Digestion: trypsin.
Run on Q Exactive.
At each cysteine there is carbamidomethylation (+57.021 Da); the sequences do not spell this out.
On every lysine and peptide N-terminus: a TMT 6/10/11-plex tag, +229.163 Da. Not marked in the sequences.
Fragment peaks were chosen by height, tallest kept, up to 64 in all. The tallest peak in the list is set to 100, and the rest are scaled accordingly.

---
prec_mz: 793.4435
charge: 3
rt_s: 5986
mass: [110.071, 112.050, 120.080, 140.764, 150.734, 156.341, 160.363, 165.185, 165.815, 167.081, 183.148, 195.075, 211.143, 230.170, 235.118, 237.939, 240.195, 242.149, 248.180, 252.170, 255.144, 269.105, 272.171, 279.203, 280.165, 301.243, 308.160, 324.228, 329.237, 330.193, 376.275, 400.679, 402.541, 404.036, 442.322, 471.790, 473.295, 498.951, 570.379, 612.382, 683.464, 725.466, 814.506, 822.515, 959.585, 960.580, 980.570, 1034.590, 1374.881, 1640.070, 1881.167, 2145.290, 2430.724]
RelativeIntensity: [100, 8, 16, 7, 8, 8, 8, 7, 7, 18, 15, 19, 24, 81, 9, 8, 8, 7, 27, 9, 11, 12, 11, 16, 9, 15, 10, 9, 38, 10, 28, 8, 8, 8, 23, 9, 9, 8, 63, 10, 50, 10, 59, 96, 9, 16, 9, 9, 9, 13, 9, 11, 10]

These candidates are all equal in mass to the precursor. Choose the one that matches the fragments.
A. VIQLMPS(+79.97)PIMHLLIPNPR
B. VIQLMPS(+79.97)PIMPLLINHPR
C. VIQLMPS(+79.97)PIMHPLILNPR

The answer is VIQLMPS(+79.97)PIMHPLILNPR, option C. b and y ion matches: 8 for A, 7 for B and 10 for C.

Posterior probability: 0.99
Peak annotations: 272.171 is y2, 612.382 is y5, 725.466 is y6, 822.515 is y7, 959.585 is y8, 329.237 is b1, 442.322 is b2, 570.379 is b3, 683.464 is b4, 814.506 is b5, 255.144 is y2-NH3, 980.570 is b7-H3PO4, 301.243 is a1, 183.148 is int. PI-CO, 211.143 is int. PI, 235.118 is int. HP, 242.149 is int. IQ, 269.105 is int. MH, 324.228 is int. PLI, 110.071 is imm H, 230.170 is whole tag